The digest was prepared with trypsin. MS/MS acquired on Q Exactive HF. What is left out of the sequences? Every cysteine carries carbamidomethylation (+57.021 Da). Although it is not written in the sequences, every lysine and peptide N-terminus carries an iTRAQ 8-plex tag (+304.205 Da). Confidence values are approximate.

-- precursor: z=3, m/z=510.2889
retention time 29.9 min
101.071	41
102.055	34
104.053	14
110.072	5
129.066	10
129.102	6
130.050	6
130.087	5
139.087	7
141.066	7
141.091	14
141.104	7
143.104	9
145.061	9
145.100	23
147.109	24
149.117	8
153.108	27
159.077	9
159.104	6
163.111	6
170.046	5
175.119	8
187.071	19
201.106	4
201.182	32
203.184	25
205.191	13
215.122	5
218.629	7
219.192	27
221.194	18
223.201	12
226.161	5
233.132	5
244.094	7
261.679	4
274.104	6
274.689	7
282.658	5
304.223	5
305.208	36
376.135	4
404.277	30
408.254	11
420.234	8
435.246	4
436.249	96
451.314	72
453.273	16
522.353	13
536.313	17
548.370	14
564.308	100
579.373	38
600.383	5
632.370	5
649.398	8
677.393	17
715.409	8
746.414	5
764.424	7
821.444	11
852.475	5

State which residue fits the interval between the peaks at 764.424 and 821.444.
The interval measures 57.020 and matches glycine (G), residue mass 57.021.

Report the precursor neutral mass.
In daltons, 1527.845, from (m/z − 1.00728) × 3.

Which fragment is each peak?
immonium Q 101.071; immonium E 102.055; immonium M 104.053; internal GA 129.066; internal SG 145.061; internal GE-28 159.077; internal GE 187.071; y1(2+) 226.161; y2(2+) 261.679; internal SGE 274.104; whole tag 305.208; a1 408.254; b1 436.249; y1 451.314; y2 522.353; a2 536.313; b2 564.308; y3 579.373; a3 649.398; b3 677.393; b4-18 746.414; b4 764.424; b5 821.444; y6 852.475

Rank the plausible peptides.
MQLSGEGAK
Est. probability: 99%
Also possible: nothing close

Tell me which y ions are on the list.
y1, y2, y3 and y6.